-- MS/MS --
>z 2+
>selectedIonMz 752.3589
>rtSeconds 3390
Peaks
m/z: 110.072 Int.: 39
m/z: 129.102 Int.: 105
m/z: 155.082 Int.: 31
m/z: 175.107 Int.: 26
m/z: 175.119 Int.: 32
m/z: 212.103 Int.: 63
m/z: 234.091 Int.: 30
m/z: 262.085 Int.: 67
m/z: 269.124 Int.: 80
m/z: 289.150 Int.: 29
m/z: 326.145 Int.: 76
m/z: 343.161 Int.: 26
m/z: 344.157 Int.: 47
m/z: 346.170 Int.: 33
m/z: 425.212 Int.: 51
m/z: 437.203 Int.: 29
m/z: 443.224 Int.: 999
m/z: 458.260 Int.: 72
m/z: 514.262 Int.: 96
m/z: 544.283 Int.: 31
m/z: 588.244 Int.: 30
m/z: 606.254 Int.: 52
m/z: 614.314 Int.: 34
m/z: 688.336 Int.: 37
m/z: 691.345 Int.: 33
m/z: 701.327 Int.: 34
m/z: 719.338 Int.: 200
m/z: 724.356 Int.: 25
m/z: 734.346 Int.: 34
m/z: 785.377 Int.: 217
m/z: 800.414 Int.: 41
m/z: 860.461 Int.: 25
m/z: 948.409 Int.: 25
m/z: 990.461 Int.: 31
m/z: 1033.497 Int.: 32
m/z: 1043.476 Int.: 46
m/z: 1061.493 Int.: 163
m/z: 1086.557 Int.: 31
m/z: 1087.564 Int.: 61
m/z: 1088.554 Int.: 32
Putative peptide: SC(+71.04)KSELPSSAPGGGGV (0.70); else something else (0.30)
Annotation: 155.082: int(PG) | 175.107: y2 | 212.103: int(PGG) | 234.091: a2 | 262.085: b2 | 269.124: int(PGGG) | 289.150: y4 | 326.145: int(PGGGG) | 343.161: int(PSSA) | 346.170: y5 | 443.224: y6 | 458.260: int(KSEL) | 514.262: y7 | 588.244: b5-H2O | 606.254: b5 | 691.345: a6 | 701.327: b6-H2O | 719.338: b6 | 785.377: y10 | 990.461: b9 | 1033.497: a10 | 1043.476: b10-H2O | 1061.493: b10

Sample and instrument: The sample analysed here came from Mus musculus. Recorded for this sample: genotype: wild type; material: forebrain; extract: integral membrane fraction (carbonate-extracted); time: adult. The protein sample was treated with trypsin for digestion.